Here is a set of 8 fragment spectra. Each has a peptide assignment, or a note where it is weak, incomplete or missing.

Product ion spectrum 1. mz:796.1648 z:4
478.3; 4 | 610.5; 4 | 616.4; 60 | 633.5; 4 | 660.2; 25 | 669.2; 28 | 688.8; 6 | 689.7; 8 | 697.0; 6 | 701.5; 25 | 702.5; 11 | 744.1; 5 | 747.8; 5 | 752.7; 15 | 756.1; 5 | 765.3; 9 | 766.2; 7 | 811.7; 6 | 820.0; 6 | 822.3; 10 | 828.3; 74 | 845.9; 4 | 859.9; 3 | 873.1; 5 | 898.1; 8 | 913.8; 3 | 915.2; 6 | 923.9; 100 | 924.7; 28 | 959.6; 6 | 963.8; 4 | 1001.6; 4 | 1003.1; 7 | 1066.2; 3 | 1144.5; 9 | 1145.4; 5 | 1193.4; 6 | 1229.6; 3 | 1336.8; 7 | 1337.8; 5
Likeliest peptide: not identified
Precursor neutral mass: 3180.630 Da

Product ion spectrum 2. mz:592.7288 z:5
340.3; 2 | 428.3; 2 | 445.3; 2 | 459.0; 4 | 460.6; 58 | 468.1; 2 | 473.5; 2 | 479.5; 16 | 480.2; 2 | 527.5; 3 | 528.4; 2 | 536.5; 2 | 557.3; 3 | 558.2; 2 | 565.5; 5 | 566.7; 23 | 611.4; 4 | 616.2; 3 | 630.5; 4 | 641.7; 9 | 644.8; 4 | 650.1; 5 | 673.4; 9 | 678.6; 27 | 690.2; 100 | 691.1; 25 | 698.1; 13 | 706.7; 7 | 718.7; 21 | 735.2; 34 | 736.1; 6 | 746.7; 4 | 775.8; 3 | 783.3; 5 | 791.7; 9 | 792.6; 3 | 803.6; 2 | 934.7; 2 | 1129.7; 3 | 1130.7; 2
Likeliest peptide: GPALAEH[Carbamidomethyl]PGELPELLPPIHPGLLHLER
Reliability: 0.10
Alternatives: GPALAEHPGE[Carbamidomethyl]LPELLPPIHPGLLHLER (0.10); GPALAE[Carbamidomethyl]HPGELPELLPPIHPGLLHLER (0.10); none of these (0.70)
Localization is not certain.
Precursor neutral mass: 2958.608 Da
Explained peaks under the best match: b11++ (565.5), y11++ (641.7), b13++ (678.6), y12++ (690.2), b14++ (735.2), y13++ (746.7), b15++ (791.7), y8 (934.7), b11 (1129.7), b11 M+1 (1130.7)

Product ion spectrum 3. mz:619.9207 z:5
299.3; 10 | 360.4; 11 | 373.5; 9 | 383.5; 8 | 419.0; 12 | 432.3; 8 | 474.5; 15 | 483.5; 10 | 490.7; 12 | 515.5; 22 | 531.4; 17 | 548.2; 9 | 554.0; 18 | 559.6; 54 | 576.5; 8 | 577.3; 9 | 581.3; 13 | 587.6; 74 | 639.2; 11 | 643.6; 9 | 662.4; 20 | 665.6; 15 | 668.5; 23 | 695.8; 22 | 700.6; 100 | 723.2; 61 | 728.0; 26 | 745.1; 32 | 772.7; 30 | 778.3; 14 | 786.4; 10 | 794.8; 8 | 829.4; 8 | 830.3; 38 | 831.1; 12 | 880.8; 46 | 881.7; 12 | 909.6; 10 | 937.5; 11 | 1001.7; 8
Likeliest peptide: [Carbamidomethyl]-LQVEHTVTEEITDVDLVHAQIHVAEGR
Reliability: 0.40
Alternatives: LQVEH[Carbamidomethyl]TVTEEITDVDLVHAQIHVAEGR (0.10); LQVE[Carbamidomethyl]HTVTEEITDVDLVHAQIHVAEGR (0.10); LQVEHTVTE[Carbamidomethyl]EITDVDLVHAQIHVAEGR (0.05); none of these (0.35)
Localization is not certain.
Precursor neutral mass: 3094.567 Da
Explained peaks under the best match: b2 (299.3), b6++ (383.5), y4 (432.3), b8++ (483.5), y14+++ (515.5), y5 (531.4), y15+++ (554.0), y10++ (559.6), y16+++ (587.6), y12++ (665.6), y6 (668.5), y13++ (723.2), y20+++ (745.1), y14++ or b20+++ (772.7), y15++ (830.3), y16++ (880.8), y8 (909.6), y18++ (1001.7)

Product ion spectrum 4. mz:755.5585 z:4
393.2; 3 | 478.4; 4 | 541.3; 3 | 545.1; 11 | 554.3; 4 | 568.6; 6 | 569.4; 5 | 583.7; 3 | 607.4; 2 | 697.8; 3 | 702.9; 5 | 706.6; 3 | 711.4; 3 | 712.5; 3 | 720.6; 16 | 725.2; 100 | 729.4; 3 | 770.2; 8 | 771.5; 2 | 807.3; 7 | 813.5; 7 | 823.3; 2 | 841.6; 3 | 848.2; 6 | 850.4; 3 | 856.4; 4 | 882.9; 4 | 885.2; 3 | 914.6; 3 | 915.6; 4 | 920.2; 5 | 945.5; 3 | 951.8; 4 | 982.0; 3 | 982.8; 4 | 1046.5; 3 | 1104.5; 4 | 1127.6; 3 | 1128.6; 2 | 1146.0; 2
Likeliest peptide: no reliable match
Precursor neutral mass: 3018.205 Da

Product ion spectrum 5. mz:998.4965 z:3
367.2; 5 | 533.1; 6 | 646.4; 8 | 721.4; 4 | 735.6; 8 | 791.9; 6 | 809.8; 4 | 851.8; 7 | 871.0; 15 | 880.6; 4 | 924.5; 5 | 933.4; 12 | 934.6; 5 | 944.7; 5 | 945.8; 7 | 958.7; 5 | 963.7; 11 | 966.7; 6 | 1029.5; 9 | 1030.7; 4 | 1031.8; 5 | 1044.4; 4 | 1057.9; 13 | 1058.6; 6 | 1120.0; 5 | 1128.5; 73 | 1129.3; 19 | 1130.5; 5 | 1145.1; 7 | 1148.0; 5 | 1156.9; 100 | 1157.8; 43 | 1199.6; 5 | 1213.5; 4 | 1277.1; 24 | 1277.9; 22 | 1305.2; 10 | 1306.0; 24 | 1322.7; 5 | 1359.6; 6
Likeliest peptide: none found
Precursor neutral mass: 2992.468 Da

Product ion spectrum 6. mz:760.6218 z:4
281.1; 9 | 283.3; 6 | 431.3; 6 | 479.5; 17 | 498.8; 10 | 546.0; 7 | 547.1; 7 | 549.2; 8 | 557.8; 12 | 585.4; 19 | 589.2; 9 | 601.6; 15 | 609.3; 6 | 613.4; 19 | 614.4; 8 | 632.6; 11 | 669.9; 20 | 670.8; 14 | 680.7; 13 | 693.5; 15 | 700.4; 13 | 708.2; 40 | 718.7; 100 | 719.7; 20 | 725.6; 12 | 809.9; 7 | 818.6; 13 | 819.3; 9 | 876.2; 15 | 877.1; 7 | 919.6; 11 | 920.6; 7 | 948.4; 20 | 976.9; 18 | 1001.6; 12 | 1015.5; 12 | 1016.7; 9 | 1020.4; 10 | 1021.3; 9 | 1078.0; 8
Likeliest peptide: [Carbamidomethyl]-RQATVSWDSGGSDEAPPKPSRPGYPSPR
Reliability: 0.35
Alternatives: none of these (0.65)
Precursor neutral mass: 3038.458 Da
Explained peaks: a5 (585.4), b5 (613.4), b5 M+1 (614.4), y18+++ (632.6), y20+++ (680.7), b6 (700.4), y13++ or y21+++ (718.7), y15++ (818.6), y16++ (876.2), y17++ (919.6), y18++ (948.4), y19++ (976.9), b8 (1001.6), y20++ (1020.4), y21++ (1078.0)

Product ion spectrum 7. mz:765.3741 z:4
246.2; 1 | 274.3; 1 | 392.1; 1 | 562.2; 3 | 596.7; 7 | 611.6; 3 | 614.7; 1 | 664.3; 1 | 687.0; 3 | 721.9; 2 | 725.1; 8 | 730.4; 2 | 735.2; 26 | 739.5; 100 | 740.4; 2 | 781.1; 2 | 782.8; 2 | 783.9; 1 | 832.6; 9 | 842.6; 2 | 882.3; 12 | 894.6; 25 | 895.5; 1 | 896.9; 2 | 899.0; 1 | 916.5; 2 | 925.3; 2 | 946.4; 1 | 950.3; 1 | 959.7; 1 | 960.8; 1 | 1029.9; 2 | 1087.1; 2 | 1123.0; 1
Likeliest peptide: C[Carbamidomethyl]IGEGQFGDVHQGIYM[Carbamidomethyl]SPENPALAVAIK
Reliability: 0.15
Alternatives: C[Carbamidomethyl]IGEGQFGDVH[Carbamidomethyl]QGIYMSPENPALAVAIK (0.10); C[Carbamidomethyl]IGE[Carbamidomethyl]GQFGDVHQGIYMSPENPALAVAIK (0.05); none of these (0.70)
Localization is not certain.
Precursor neutral mass: 3057.467 Da
Explained peaks under the best match: y11++ (562.2), y14++ (781.1)

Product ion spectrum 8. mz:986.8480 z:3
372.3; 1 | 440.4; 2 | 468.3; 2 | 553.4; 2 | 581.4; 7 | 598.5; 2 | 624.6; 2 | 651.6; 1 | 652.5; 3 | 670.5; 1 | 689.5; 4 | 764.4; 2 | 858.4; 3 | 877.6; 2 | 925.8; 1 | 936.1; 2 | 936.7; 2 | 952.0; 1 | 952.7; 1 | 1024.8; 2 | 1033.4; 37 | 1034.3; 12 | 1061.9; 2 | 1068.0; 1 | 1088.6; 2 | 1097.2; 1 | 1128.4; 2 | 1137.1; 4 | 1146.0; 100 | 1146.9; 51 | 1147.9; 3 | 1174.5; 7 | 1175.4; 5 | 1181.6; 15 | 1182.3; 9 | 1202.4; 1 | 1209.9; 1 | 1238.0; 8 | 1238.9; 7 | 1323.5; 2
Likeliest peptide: GAE[Carbamidomethyl]GILAPQPPPPQQHQERPGAAAIGSAR
Reliability: 0.35
Alternatives: none of these (0.65)
Precursor neutral mass: 2957.522 Da
Explained peaks: y18+++ (624.6), y20++ (1033.4), y22++ (1146.0), y23++ (1181.6), y24++ (1238.0)

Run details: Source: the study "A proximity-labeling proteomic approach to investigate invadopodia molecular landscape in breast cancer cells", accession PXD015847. organism=Homo sapiens. Digested with trypsin. The peptides were measured on LTQ Orbitrap Velos. Fragment m/z values are accurate only to about 0.5.